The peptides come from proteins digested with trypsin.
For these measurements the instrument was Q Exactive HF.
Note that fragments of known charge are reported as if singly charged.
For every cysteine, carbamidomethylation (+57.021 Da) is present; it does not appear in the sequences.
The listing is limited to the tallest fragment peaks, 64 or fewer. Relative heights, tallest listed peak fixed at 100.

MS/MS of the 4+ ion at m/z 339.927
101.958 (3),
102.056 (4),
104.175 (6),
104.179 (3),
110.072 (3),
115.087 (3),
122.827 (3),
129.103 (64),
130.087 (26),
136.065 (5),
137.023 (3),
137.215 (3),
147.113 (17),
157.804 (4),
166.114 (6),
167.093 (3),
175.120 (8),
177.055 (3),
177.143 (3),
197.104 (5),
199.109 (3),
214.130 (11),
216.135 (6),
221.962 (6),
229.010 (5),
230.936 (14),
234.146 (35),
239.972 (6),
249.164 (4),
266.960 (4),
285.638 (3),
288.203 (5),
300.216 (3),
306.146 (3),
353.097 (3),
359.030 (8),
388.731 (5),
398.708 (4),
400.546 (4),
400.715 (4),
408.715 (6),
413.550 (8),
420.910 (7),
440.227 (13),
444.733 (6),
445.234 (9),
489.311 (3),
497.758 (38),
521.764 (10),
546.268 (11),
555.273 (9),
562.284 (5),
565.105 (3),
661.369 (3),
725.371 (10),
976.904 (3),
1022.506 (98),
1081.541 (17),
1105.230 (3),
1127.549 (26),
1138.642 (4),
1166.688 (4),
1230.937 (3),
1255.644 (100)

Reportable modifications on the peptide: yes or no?
No, nothing to report.

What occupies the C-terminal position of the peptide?
K = lysine.

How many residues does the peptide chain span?
Its length is 12 residues.

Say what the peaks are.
[(102.056, "imm. E"), (129.103, "y1-H2O"), (130.087, "y1-NH3"), (147.113, "y1"), (216.135, "y2-H2O"), (234.146, "y2"), (408.715, "y7 2+"), (440.227, "b8-H2O 2+"), (497.758, "b9 2+"), (521.764, "y9 2+"), (562.284, "b10 2+"), (1255.644, "y11")]

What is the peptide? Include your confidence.
TGRPEERAPESK (0.99)

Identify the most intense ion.
m/z 1255.644 is labelled y11, which refers to the last 11 residues (GRPEERAPESK), charge 1+.

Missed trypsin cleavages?
1; cleavage was missed after R7.